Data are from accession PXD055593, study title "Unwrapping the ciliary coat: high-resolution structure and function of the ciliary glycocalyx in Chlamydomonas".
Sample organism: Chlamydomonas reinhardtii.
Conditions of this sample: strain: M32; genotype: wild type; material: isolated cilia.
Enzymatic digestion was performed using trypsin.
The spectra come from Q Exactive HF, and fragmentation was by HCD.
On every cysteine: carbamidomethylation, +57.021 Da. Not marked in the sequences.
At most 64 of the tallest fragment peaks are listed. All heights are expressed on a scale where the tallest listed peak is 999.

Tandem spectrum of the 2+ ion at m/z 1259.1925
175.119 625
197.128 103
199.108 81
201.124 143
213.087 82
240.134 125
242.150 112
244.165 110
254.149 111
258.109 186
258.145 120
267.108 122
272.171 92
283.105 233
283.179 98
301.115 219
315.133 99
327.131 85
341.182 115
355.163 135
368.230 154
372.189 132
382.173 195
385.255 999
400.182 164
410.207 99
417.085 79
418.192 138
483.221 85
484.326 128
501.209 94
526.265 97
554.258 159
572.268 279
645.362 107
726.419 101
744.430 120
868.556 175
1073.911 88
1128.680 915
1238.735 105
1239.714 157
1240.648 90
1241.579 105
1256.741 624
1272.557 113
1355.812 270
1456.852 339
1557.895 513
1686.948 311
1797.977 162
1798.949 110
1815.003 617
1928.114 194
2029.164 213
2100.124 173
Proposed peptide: SGSSVATIQETTVQPYGTLLVPLR [0.99]
Modified residues: none; Theoretical neutral mass: 2516.3486 Da; Precursor mass error: +8.7 ppm; Matched intensity: 72%; Backbone bonds with an ion: 14 of 23; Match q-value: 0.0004; Organism: Chlamydomonas reinhardtii; Neutral mass: 2516.370 Da; Residues whose order the peaks leave open: S1-V5, P15-Y16, G17-L20, P22-L23
Fragment assignments: 175.12 (y(1)), 197.13 (int. VP), 201.12 (int. TV), 240.13 (int. SVA-18), 242.15 (int. IQ), 258.11 (int. QE), 258.15 (int. SVA), 301.12 (b(4)-18), 368.23 (y(3)-17), 385.26 (y(3)), 400.18 (b(5)-18), 418.19 (b(5)), 484.33 (y(4)), 572.27 (b(7)-18), 645.36 (int. PYGTLL), 868.56 (y(8)), 1128.68 (y(10)), 1238.74 (y(11)-18), 1239.71 (y(11)-17), 1256.74 (y(11)), 1355.81 (y(12)), 1456.85 (y(13)), 1557.90 (y(14)), 1686.95 (y(15)), 1797.98 (y(16)-17), 1815.00 (y(16)), 1928.11 (y(17)), 2029.16 (y(18))